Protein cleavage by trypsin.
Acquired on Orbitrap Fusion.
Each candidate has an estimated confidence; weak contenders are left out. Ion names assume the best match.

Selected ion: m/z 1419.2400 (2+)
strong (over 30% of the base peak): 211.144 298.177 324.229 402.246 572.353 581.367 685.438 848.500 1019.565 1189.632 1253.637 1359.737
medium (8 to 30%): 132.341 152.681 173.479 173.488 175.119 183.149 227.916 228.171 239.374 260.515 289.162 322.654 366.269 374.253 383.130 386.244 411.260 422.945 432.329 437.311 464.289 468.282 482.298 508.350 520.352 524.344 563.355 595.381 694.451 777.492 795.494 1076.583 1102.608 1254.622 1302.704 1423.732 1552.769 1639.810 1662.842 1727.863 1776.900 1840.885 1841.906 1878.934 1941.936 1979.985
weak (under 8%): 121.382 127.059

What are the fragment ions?
175.119 [y1+], 289.162 [y2+], 402.246 [y3+], 572.353 [y5+], 685.438 [y6+], 848.500 [y7+], 1019.565 [y9+], 1253.637 [y11+], 1423.732 [y13+], 1552.769 [y14+], 1639.810 [y15+], 1840.885 [y17+], 1941.936 [y18+], 468.282 [b5+], 581.367 [b6+], 694.451 [b7+], 795.494 [b8+], 1102.608 [y10-CH4SO+], 1189.632 [y11-CH4SO+], 1359.737 [y13-CH4SO+], 1662.842 [y16-CH4SO+], 1776.900 [y17-CH4SO+], 563.355 [b6-H2O+], 777.492 [b8-H2O+], 183.149 [int. PL-CO], 211.144 [int. PL], 298.177 [int. SPL], 324.229 [int. PLL], 411.260 [int. SPLL], 437.311 [int. PLLL]

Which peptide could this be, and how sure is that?
AVSPLLLTTTNSSEGLSM[Oxidation]GNYIGLINR - high